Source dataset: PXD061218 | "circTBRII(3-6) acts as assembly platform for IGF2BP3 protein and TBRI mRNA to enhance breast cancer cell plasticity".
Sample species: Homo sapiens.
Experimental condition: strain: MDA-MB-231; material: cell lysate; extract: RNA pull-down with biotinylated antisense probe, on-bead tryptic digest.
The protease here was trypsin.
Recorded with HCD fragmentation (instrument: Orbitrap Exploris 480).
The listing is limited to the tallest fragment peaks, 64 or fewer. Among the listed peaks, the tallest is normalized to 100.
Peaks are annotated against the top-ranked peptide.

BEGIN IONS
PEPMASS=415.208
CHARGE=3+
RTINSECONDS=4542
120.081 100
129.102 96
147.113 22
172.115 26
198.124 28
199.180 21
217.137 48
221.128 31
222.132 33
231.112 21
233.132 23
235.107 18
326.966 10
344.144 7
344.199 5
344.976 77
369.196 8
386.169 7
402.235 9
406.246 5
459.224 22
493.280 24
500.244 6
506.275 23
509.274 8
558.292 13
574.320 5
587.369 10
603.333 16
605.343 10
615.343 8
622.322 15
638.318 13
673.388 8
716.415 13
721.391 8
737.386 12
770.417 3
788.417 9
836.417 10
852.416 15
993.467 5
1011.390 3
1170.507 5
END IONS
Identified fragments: 147.113 [y1], 509.274 [y4], 638.318 [y5], 737.386 [y6], 369.196 [y6++], 852.416 [y7], 500.244 [y8++], 129.102 [y1-H2O], 574.320 [y5-CH4SO], 673.388 [y6-CH4SO], 788.417 [y7-CH4SO], 217.137 [a2], 344.144 [int. DVE], 120.081 [imm F]
First choice: MIFDVESM(ox)KK, probability 0.95; M(ox)IFDVESMKK, probability 0.05
Share of listed intensity explained: 41%; Backbone bonds with an ion: 6 of 9; Protein's organism: Homo sapiens; Residues whose order the peaks leave open: M1-I2, S7-K9